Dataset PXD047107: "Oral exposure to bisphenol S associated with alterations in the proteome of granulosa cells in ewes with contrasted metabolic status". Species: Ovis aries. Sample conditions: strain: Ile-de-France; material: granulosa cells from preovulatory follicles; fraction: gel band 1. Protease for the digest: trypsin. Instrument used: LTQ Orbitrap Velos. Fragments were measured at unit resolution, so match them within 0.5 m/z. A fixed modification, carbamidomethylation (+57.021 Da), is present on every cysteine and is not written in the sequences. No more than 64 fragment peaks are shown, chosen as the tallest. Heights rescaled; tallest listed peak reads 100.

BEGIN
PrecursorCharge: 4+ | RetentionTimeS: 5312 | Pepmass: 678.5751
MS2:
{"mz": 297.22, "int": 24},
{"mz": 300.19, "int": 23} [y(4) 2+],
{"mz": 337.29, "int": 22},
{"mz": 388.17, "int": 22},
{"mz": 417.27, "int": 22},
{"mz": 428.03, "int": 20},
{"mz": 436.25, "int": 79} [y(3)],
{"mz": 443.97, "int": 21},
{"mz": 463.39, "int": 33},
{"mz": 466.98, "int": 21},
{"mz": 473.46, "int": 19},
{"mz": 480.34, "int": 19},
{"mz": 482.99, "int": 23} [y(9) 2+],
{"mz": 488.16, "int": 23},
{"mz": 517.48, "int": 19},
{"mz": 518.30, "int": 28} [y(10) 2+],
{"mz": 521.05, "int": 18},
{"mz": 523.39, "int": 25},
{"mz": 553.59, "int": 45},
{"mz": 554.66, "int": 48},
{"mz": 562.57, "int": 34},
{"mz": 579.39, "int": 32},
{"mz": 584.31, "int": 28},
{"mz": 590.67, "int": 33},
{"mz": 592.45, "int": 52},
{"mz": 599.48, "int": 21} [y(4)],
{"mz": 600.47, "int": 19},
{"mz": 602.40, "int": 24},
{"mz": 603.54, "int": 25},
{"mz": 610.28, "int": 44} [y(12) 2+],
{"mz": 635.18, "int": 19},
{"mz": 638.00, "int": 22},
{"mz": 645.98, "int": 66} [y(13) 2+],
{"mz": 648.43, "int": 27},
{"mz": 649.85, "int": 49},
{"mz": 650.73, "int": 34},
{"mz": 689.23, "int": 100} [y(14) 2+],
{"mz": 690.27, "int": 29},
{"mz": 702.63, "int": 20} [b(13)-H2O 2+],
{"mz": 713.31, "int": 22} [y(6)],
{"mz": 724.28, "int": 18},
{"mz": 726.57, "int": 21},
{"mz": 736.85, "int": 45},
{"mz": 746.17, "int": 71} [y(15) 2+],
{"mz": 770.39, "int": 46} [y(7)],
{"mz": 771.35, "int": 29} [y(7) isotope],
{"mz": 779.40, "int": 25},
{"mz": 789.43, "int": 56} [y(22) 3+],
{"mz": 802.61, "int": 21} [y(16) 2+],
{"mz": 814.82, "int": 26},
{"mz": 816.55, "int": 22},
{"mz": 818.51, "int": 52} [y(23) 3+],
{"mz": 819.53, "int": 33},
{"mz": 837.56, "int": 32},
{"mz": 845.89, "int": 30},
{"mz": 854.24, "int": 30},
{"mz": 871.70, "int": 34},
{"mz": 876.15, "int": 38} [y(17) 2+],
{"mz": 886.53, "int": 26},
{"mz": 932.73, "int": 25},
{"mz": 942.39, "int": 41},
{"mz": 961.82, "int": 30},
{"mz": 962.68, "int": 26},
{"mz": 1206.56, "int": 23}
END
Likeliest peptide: ASTSPDRVFFLLSALAAGDGGGYTCR + a sodium ion in place of a proton (+21.982 Da) (site open)
How sure: probable
Other contenders: none found
Precursor neutral mass: 2710.271 Da